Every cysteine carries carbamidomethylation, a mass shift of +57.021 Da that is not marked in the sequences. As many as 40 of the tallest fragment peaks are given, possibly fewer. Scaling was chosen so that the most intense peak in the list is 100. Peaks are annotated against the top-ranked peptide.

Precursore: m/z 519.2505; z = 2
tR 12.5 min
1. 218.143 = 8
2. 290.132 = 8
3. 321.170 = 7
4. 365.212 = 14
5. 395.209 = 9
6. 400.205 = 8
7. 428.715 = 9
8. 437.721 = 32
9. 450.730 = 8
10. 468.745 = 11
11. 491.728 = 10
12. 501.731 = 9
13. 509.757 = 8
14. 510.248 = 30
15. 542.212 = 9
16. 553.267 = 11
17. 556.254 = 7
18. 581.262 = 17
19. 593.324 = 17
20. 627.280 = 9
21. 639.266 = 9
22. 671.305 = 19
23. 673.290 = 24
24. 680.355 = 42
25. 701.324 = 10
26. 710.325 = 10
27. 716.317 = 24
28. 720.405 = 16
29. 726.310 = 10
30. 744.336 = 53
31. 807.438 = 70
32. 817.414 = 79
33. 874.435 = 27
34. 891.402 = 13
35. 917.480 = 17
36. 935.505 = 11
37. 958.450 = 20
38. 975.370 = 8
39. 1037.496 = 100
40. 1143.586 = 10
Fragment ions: y3 365.212, y5 593.324, y6 680.355, y7 817.414, y8 874.435, y8++ 437.721, b6 673.290, b8 891.402, y7-H2O++ 400.205, y8-H2O++ 428.715, b7-H2O 726.310, p-H2O++ 510.248, p 1037.496
Possible identities:
- YGHSIDAFK (0.99)
Modified residues: none | Calculated mass: 1036.4978 Da | Error: -10.9 ppm | Matched intensity: 50% | Bonds covered: 6 of 8 | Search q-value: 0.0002 | Species: Periconia digitata | Observed mass: 1036.486 Da | Order not shown by the fragments: I5-D6, A7-F8

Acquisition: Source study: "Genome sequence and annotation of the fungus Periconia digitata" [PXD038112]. Biological source: Periconia digitata. Sample conditions: strain: Y3 (CNCM I-4278); material: mycelium. The digestion used trypsin. What were the spectra measured on? timsTOF Pro.